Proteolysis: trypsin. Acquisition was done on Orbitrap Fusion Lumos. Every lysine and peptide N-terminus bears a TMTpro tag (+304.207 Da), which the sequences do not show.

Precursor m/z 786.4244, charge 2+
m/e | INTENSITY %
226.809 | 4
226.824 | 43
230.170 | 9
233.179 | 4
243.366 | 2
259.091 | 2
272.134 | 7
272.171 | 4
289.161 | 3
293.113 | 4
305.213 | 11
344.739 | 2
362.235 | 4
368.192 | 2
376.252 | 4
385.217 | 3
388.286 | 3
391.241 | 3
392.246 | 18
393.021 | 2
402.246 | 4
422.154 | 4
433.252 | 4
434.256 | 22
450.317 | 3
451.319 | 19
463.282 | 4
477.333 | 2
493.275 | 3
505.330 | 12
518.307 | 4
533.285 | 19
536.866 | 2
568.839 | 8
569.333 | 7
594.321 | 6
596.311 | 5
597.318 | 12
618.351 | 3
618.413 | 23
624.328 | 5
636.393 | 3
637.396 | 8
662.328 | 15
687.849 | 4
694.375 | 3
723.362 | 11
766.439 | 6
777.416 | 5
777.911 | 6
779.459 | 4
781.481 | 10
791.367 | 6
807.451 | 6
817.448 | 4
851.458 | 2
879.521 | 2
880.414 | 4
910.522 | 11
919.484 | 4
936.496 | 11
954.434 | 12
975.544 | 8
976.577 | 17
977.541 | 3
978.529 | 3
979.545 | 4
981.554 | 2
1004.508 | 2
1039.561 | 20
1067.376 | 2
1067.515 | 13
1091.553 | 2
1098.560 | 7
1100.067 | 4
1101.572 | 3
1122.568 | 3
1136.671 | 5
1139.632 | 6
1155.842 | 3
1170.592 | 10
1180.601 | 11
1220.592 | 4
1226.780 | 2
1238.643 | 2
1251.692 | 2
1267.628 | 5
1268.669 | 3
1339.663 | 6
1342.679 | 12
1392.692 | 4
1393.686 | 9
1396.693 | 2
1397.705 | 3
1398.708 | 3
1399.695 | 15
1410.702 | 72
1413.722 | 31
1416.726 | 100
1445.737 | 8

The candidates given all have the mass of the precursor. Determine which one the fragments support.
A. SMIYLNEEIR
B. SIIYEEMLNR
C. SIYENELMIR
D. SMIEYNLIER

Select B (SIIYEEMLNR). The number of matched b and y ions is 4 for A, 15 for B, 5 for C and 6 for D.

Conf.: 99%
Identified fragments:
- y(2)-NH3+, 272.134
- y(2)+, 289.161
- cleaved tag, 305.213
- y(3)-NH3+, 385.217
- b(1)+, 392.246
- y(3)+, 402.246
- int. YEE, 422.154
- a(2)+, 477.333
- b(2)+, 505.330
- y(4)+, 533.285
- b(3)+, 618.413
- y(5)+, 662.328
- precursor-H2O++, 777.416
- precursor-NH3++, 777.911
- b(4)+, 781.481
- y(6)+, 791.367
- b(5)+, 910.522
- y(7)+, 954.434
- b(6)+, 1039.561
- y(8)+, 1067.515
- b(7)+, 1170.592
- y(9)+, 1180.601
Probably co-isolated: EYPLEWK/2 at m/z 786.95, with y(1)+ 451.319, b(2)+ 597.318, y(2)+ 637.396, b(3)+ 694.375, y(3)+ 766.439, b(4)+ 807.451, y(4)+ 879.521, b(5)+ 936.496, y(5)+ 976.577, y(6)+ 1139.632